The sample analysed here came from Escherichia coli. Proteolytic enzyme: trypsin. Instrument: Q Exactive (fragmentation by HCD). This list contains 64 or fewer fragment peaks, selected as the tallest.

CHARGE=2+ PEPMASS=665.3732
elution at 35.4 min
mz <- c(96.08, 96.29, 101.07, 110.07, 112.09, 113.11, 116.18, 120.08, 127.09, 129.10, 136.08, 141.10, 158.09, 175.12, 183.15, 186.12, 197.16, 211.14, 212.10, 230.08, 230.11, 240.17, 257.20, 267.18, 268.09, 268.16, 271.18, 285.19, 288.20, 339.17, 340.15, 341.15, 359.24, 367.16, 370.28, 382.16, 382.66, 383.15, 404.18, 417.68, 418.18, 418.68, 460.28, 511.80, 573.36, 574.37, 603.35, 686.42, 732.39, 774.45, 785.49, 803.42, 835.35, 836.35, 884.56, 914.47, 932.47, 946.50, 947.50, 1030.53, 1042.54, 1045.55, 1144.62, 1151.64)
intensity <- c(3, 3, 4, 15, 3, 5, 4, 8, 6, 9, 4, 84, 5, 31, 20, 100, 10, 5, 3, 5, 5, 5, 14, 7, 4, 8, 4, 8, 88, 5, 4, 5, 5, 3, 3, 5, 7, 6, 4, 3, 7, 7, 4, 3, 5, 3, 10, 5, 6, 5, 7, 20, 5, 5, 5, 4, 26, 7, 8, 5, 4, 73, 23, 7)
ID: (cam)-KVIEAESLDLR - uncertain, 50% / K(cam)VIEAESLDLR - outside chance, 35%
Same sequence; the site is what is uncertain.
Protein's organism: Escherichia coli | Observed mass: 1328.732 Da
Peak labels under the best match:
186.12 b1
288.20 y2
1045.55 y9
175.12 y1
932.47 y8
1144.62 y10
803.42 y7
257.20 a2
603.35 y5
268.16 b2-17
285.19 b2
267.18 b2-18
732.39 y6
158.09 y1-17
271.18 y2-17
1042.54 b9
370.28 a3
112.09 immonium R-17